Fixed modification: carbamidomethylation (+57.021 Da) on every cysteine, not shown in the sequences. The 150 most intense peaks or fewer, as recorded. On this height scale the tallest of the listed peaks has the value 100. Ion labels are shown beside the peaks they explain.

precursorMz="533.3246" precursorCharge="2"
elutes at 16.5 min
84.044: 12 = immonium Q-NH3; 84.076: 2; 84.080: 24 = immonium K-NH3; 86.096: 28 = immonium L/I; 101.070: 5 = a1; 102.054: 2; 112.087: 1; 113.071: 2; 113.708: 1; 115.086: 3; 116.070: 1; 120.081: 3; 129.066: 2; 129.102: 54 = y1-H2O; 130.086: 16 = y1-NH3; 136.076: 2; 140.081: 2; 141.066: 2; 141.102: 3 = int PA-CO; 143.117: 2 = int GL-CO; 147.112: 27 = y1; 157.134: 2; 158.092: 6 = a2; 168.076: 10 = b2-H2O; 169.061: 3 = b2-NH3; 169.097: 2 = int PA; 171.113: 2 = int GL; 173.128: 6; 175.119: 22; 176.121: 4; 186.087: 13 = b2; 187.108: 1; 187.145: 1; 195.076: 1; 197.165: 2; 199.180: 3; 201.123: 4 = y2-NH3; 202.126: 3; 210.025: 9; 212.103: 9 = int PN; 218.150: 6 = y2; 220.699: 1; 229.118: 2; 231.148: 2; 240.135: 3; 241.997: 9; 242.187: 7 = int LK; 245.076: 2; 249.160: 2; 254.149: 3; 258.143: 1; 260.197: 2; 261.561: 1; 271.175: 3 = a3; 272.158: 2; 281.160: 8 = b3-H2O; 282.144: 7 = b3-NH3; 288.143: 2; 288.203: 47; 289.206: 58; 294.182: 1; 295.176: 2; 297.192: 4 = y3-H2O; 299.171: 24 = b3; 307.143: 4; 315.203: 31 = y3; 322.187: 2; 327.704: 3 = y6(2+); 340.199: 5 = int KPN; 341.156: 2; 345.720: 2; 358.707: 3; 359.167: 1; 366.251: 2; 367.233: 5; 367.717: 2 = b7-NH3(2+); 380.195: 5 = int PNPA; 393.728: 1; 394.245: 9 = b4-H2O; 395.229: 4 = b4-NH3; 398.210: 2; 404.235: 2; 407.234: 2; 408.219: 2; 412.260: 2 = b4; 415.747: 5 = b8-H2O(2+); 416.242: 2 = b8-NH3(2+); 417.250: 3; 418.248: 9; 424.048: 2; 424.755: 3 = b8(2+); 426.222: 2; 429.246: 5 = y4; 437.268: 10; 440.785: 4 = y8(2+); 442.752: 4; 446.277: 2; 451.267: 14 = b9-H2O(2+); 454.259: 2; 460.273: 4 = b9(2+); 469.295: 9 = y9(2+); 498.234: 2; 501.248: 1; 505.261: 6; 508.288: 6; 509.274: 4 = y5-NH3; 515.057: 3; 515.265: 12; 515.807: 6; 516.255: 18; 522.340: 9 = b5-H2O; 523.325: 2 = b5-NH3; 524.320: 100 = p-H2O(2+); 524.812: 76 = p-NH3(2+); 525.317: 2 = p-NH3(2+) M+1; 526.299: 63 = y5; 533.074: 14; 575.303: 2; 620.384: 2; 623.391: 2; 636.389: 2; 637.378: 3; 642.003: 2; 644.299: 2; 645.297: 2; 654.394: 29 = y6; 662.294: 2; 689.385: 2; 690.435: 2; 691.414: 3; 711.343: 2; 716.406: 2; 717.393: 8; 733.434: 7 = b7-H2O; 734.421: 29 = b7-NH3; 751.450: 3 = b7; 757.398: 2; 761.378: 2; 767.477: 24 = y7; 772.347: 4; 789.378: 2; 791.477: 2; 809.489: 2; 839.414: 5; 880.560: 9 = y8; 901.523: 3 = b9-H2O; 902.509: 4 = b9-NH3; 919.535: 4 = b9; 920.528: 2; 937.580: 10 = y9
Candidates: {"QGLLKPNPAK": "very strong, 99%"}
Mods: none
Elemental formula: C48H84N14O13
Calculated monoisotopic mass: 1064.6342 Da
Matched intensity: 65%
Backbone bonds with an ion: 9 of 9
Source protein: UDP-N-acetylmuramoyl-L-alanyl-D-glutamate--2,6-diaminopimelate ligase MurE homolog, chloroplastic (KIW84_070875, A0A9D4ZSV2)
Position in protein: 144-153
Observed mass: 1064.635 Da
Order not shown by the fragments: none

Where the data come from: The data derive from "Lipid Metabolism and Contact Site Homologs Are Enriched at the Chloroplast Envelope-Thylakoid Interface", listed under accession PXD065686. The sample was prepared from Lathyrus oleraceus. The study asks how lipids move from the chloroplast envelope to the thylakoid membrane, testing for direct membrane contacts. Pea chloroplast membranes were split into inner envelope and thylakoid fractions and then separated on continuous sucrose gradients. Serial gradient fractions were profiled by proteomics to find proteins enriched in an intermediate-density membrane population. The sample: material: chloroplast membrane fraction; extract: sucrose gradient membrane fraction, in-gel tryptic digest. For digestion, trypsin was used. MS/MS acquired on Orbitrap Eclipse.